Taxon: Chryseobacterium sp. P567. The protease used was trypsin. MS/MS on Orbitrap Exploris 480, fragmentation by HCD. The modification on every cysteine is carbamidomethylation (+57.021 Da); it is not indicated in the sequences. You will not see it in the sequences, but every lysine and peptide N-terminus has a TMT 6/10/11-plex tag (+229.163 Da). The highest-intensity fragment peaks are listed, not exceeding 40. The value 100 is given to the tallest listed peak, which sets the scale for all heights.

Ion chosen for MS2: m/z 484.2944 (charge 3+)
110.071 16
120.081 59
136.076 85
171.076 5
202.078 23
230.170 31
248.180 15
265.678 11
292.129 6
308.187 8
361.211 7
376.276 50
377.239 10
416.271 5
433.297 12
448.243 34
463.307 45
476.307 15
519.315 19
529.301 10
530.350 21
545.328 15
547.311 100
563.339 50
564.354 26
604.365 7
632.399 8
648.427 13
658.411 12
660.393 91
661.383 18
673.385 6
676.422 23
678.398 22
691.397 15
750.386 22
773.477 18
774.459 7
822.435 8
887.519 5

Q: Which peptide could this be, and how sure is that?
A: MSVILNTSK
Estimated confidence: 99%
Next best: none close

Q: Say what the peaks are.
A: 547.311 [b3], 660.393 [b4], 376.276 [y1], 463.307 [y2], 448.243 [b2], 230.170 [intact tag], 564.354 [y3], 678.398 [y4], 519.315 [a3], 773.477 [b5], 529.301 [b3-H2O], 632.399 [a4], 361.211 [b1], 774.459 [y5-NH3], 887.519 [b6]

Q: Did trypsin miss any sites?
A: Zero missed sites.

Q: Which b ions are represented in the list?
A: b1, b2, b3, b4, b5 and b6.

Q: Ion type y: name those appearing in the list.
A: y1, y2, y3 and y4.